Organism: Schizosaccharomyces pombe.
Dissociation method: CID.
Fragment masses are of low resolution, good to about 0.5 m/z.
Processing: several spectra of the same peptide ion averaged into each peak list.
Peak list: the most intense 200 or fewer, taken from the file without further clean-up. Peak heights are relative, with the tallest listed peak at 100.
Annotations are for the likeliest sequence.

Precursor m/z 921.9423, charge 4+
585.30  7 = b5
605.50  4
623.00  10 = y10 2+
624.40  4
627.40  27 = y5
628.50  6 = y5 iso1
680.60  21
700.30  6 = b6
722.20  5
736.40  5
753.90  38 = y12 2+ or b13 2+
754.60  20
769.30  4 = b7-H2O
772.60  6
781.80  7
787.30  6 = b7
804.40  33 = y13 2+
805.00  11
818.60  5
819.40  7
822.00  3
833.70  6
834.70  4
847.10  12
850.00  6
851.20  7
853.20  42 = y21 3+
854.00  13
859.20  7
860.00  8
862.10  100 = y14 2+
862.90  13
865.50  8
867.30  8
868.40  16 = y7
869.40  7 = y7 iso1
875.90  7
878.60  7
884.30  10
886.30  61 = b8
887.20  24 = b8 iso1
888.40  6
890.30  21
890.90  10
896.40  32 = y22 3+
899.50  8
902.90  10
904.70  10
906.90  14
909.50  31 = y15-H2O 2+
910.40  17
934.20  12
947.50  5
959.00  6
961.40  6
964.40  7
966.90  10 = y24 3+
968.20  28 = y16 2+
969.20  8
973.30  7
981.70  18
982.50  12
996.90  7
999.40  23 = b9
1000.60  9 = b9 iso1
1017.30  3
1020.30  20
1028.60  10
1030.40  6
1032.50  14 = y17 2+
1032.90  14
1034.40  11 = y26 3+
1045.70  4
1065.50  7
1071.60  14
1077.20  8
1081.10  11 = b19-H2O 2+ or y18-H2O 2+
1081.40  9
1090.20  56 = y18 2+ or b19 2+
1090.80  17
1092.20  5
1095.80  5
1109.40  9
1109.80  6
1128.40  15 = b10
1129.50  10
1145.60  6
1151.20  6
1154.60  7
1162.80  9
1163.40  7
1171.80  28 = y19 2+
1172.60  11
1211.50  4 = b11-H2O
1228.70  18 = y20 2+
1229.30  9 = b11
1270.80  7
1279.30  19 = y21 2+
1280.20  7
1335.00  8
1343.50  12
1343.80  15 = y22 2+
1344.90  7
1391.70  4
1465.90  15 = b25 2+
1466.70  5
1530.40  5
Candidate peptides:
  VDQLEDSVIETNYDEVIDTFDDM(ox)NLKPELLR: 99%
Modifications: oxidation on M23
Elemental formula: C159H250N38O60S
Matched intensity: 53%
Backbone bonds with an ion: 16 of 30
Protein: ATP-dependent RNA helicase eIF4A (tif1, P47943)
Position in protein: 2-32
Order taken from the database: V1-E5, Y13-D14, V16-I17, T19-D21, D22-N24, P27-R31